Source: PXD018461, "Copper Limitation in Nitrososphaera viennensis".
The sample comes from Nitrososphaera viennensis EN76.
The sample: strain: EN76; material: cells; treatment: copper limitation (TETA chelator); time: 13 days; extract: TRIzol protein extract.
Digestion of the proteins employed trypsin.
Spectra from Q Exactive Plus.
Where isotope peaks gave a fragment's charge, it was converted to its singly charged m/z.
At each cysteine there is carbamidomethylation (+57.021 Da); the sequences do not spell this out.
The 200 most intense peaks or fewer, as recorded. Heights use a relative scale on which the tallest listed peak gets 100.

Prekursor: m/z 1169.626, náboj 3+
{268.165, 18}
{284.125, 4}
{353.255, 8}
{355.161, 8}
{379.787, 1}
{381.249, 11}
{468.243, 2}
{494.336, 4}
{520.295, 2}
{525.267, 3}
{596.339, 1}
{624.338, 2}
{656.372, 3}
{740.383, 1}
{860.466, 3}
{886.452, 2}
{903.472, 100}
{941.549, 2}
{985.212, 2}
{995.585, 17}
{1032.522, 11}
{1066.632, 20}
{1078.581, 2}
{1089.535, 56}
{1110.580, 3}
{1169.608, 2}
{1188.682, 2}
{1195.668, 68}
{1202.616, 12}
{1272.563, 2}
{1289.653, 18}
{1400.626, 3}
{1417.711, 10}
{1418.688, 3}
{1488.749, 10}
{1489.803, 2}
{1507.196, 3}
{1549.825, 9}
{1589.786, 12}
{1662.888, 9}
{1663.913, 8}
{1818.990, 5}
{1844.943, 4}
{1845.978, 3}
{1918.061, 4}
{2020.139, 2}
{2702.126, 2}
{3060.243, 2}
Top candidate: VLDLVDRALAEPGEAIGVVTAQSIGEPGTQMTLR
Match confidence: high
Formula: C151H256N42O51S | Theoretical neutral mass: 3505.8450 Da | Explained intensity: 81% | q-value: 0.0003 | Protein match: Multifunctional fusion protein (rpoA, A0A060HJ87) | Protein positions: 979-1012 | Stretches of unproven order: V1-L9, P12-A15, P27-Q30, M31-R34
Marked peaks: 903.472 y_8, 1195.668 b_11, 1089.535 y_10, 1066.632 b_10, 1289.653 y_12, 995.585 b_9, 1589.786 y_15, 1202.616 y_11, 1032.522 y_9, 1488.749 y_14, 1417.711 y_13, 1662.888 b_16, 1549.825 b_15, 355.161 int AEPG, 1818.990 b_18, 284.125 int EPG, 1918.061 b_19, 1844.943 y_18, 860.466 b_17^2, 525.267 int PGEAIG, 520.295 y_4, 468.243 int PGEAI, 886.452 y_8-NH3